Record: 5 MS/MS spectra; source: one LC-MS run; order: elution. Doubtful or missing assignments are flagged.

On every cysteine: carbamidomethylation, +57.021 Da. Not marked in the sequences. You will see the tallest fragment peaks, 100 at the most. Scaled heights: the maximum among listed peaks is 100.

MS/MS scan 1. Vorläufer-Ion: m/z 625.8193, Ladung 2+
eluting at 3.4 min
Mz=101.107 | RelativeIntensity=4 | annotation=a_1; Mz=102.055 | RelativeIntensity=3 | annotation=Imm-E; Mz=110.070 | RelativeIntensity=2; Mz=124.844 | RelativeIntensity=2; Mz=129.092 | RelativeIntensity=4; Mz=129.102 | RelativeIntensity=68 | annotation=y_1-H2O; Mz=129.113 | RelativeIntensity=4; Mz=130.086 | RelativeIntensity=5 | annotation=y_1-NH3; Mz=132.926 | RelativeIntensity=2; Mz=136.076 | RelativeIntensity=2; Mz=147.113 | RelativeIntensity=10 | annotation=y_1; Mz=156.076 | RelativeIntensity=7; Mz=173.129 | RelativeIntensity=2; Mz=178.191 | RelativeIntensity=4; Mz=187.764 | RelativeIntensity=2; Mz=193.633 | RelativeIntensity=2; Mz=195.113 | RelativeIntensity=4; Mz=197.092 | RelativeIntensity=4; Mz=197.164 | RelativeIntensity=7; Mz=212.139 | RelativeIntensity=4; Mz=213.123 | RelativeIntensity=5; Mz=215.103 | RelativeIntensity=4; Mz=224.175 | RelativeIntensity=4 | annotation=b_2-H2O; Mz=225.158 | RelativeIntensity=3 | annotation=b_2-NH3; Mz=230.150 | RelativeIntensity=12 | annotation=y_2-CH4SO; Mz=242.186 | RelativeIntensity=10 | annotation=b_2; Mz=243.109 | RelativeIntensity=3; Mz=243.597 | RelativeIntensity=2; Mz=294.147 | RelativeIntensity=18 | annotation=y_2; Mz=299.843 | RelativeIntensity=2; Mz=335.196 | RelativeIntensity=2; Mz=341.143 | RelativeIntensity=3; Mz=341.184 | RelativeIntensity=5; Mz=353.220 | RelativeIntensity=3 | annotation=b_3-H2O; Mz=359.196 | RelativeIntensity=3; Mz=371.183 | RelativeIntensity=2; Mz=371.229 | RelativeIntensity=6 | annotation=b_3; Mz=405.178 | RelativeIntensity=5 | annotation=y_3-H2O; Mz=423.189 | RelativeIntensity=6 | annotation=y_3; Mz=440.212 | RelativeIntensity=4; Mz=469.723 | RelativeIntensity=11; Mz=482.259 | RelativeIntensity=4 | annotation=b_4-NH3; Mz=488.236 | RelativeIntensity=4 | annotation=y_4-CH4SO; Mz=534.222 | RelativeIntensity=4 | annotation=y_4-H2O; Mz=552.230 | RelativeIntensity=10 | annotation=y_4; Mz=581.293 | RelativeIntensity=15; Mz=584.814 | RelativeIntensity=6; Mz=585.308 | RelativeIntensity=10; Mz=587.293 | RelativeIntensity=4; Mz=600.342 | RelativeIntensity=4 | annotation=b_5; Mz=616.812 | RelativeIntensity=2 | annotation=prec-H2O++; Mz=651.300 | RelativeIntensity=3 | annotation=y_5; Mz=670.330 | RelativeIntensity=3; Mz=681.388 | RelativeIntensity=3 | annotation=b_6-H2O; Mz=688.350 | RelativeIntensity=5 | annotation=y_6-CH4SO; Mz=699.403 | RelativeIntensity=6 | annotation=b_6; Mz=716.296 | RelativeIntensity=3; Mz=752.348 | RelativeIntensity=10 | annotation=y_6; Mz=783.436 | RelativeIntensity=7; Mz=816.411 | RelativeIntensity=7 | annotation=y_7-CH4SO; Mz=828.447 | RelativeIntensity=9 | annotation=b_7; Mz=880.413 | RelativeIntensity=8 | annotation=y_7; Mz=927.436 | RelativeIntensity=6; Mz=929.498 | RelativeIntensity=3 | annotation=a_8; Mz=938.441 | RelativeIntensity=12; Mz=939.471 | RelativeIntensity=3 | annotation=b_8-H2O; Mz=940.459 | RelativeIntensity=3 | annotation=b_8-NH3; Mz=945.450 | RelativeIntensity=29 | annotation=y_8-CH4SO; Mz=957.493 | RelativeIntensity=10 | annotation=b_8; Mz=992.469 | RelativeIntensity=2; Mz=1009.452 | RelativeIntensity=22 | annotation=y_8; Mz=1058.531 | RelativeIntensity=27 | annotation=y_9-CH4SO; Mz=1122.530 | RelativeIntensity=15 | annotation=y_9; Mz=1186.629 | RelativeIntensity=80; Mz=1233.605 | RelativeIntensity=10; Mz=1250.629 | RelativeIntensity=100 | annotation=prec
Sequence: KLEQTVEEM(ox)K
Certainty: confident
Modified residues: oxidation on M9
Calculated monoisotopic mass: 1249.6224 Da
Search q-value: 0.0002

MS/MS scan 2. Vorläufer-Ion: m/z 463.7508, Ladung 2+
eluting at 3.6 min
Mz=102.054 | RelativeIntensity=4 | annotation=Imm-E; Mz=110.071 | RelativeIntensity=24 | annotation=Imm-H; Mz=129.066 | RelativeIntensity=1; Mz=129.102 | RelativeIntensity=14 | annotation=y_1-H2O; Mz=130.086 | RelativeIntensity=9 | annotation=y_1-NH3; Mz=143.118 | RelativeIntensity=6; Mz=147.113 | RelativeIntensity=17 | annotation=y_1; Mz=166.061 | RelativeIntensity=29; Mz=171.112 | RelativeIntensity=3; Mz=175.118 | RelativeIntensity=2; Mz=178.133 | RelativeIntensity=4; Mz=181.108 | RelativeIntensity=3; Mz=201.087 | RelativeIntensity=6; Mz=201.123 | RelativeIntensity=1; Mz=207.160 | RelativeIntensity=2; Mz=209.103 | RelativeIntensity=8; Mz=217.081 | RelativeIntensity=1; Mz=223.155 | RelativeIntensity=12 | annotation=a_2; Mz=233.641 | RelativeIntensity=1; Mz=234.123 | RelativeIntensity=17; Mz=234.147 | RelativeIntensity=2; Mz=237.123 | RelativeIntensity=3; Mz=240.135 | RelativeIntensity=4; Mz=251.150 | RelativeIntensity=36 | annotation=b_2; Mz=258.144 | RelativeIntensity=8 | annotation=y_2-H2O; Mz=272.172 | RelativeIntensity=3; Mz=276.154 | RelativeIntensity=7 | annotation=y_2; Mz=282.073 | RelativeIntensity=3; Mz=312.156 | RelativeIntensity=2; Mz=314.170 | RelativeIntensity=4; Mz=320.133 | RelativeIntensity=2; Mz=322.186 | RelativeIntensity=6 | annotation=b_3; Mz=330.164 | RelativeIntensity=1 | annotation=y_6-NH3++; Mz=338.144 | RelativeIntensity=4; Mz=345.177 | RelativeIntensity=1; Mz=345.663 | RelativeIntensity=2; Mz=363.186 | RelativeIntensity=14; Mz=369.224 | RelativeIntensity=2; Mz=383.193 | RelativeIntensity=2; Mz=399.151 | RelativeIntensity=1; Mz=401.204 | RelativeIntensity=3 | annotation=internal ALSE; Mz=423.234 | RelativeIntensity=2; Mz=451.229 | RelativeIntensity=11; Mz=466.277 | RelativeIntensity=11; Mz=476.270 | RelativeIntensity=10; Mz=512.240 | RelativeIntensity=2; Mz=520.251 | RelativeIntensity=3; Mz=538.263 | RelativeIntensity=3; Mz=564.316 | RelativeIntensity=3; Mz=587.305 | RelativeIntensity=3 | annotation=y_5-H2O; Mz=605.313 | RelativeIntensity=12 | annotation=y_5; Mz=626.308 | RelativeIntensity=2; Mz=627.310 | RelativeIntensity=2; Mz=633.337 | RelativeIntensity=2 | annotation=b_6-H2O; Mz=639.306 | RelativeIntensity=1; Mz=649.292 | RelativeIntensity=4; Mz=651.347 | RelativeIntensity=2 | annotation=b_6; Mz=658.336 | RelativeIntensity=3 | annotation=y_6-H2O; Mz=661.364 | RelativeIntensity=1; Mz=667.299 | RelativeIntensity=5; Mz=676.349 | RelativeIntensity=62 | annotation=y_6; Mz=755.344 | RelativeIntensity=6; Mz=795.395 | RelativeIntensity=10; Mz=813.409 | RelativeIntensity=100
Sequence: HLALSEEK
Certainty: doubtful

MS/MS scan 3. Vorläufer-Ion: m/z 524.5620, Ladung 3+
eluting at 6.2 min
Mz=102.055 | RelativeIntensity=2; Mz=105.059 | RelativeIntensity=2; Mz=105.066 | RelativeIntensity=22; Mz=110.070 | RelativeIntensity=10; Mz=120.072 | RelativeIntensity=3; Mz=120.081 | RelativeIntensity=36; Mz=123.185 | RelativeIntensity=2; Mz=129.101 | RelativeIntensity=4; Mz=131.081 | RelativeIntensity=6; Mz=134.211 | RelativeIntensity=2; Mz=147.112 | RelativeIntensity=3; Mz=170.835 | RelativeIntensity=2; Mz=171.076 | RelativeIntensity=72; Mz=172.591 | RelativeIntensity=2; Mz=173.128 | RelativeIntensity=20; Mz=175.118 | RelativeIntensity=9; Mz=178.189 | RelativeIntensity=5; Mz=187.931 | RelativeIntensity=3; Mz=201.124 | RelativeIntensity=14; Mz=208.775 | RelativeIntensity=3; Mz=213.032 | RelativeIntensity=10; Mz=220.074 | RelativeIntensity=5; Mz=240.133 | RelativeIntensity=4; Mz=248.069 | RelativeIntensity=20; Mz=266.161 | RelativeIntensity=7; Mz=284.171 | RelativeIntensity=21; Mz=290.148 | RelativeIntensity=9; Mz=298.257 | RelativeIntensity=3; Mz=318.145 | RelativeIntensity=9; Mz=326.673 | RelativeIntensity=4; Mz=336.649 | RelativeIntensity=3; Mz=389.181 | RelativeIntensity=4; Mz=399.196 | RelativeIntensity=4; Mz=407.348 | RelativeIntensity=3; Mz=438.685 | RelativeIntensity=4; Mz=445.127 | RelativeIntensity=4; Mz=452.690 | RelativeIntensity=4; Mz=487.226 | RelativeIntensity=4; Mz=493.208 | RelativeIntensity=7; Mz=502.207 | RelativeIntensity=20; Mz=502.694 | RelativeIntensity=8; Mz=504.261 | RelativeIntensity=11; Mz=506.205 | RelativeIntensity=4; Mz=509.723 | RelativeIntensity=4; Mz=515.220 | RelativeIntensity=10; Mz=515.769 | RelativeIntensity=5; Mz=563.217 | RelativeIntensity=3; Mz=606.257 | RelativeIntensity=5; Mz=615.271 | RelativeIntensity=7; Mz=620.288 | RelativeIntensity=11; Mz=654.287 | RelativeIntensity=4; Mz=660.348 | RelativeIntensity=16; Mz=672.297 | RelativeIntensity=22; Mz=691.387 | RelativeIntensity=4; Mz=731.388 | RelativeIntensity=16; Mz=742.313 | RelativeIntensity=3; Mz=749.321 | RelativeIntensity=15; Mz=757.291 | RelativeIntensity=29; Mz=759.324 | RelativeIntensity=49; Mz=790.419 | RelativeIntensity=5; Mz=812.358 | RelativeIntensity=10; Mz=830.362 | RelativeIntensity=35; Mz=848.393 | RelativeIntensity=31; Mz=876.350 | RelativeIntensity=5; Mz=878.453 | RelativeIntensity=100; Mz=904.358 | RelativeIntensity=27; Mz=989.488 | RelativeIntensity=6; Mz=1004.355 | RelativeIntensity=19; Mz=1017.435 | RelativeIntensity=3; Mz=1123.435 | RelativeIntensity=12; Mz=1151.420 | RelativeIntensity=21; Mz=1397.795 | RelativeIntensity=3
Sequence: no confident match

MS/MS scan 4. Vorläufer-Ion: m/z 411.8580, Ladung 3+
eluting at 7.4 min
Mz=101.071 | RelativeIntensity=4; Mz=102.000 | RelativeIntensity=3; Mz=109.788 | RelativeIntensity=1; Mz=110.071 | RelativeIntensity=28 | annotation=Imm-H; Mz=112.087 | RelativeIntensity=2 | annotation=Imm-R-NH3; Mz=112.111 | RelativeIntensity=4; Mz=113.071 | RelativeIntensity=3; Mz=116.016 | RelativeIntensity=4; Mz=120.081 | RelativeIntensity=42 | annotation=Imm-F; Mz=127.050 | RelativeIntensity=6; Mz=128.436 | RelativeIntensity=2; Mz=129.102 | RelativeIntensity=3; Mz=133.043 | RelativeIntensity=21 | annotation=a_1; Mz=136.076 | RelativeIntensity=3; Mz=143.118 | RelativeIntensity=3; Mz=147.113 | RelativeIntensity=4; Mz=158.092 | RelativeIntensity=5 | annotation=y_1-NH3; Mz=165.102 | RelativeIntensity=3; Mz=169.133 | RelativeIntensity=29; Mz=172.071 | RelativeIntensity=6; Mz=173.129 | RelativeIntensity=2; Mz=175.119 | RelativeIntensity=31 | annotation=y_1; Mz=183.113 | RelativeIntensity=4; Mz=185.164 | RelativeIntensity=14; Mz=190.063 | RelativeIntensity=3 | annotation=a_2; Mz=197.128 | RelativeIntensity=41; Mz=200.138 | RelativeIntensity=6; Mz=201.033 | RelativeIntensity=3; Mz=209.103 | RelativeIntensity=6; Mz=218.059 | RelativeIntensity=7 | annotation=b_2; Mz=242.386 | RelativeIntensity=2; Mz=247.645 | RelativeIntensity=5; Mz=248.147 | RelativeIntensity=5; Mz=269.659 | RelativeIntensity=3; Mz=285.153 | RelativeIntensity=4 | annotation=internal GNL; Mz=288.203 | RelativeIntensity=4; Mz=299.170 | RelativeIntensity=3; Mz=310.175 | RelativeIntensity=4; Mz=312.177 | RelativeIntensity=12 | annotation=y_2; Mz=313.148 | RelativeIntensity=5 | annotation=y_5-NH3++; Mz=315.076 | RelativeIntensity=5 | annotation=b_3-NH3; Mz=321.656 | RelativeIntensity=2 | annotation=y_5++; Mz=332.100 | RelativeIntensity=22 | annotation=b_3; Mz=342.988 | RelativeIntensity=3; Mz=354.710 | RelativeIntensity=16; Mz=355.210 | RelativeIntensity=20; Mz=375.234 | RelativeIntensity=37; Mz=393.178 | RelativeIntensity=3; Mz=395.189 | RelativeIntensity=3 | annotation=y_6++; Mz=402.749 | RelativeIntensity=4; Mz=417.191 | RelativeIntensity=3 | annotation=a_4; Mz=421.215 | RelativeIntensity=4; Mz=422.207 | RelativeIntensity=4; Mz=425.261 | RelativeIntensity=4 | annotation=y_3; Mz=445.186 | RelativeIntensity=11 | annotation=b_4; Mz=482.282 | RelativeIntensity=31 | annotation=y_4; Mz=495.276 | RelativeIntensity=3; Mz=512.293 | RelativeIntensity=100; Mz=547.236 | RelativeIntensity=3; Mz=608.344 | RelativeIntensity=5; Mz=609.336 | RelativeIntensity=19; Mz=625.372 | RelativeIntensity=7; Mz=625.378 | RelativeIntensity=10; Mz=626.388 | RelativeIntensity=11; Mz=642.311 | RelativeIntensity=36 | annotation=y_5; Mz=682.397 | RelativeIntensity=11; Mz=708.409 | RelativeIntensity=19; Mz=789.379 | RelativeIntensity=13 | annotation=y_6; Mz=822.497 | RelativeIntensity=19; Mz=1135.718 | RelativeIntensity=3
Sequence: CGNLFCGLHR
Certainty: confident
Modified residues: only the fixed ones
Calculated monoisotopic mass: 1232.5543 Da
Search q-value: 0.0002

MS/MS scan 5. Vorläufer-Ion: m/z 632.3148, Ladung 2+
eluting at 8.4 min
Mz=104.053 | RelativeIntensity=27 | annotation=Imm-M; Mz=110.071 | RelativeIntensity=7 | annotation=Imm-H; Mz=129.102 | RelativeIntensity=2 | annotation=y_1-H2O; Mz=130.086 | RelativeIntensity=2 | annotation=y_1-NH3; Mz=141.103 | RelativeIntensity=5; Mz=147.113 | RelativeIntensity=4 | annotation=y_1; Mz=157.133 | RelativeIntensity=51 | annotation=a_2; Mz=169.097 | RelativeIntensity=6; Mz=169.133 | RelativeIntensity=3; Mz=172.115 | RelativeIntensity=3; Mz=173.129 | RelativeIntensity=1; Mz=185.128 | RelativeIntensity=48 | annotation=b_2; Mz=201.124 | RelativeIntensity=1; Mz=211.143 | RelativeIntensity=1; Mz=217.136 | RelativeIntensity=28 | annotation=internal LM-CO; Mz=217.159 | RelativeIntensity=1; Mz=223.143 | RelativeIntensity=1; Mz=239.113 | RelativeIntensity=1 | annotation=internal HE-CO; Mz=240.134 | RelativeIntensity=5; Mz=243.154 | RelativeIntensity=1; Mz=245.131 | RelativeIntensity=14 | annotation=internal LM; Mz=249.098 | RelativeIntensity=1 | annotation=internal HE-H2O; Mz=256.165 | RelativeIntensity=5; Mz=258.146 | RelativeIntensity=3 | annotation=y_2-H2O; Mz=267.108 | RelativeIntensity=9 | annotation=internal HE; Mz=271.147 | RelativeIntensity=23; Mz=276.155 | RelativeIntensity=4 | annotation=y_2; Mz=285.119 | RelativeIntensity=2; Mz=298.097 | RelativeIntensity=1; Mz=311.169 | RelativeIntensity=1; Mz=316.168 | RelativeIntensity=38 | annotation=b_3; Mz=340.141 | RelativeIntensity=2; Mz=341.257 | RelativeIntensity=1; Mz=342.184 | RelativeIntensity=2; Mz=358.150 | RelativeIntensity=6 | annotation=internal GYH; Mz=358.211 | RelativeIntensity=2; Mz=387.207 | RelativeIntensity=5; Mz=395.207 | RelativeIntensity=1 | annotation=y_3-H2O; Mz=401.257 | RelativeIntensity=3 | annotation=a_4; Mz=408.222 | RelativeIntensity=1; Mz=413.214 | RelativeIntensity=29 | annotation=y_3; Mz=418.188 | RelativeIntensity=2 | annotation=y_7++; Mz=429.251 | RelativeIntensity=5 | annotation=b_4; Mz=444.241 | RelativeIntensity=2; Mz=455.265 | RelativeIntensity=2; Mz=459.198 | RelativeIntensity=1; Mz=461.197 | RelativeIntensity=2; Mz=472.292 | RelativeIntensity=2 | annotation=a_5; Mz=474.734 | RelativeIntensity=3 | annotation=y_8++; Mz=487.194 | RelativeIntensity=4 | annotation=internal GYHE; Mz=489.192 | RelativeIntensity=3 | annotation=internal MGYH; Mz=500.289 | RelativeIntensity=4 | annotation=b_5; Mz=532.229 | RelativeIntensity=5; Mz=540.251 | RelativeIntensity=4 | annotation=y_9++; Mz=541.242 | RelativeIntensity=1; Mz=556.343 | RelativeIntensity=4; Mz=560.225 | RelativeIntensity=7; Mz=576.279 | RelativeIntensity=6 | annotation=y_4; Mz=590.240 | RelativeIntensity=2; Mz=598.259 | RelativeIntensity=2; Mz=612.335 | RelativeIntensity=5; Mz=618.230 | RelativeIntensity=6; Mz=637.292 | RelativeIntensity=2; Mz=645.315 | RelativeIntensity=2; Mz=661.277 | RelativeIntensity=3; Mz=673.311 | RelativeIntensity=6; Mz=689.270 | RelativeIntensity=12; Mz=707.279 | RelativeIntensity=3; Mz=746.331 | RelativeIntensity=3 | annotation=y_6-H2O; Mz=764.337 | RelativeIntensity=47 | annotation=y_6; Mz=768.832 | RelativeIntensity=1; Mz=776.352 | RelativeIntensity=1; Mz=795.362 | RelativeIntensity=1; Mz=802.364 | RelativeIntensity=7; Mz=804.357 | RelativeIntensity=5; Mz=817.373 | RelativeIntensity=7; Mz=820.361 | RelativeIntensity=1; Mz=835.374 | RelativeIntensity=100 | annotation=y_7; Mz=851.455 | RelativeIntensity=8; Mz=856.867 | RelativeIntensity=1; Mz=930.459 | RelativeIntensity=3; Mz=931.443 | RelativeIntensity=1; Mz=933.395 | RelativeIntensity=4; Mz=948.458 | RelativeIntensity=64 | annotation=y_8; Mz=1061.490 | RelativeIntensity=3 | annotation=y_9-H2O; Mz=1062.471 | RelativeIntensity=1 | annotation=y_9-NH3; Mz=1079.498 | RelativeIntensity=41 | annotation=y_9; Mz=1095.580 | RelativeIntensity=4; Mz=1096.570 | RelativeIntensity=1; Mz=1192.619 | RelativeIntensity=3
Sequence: ALMLAMGYHEK
Certainty: confident
Modified residues: none
Calculated monoisotopic mass: 1262.6152 Da
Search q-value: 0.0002

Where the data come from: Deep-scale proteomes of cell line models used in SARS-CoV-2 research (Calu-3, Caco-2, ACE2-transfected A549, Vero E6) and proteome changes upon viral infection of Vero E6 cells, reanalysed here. The peptides result from digestion with trypsin. What were the spectra measured on? Orbitrap Fusion Lumos.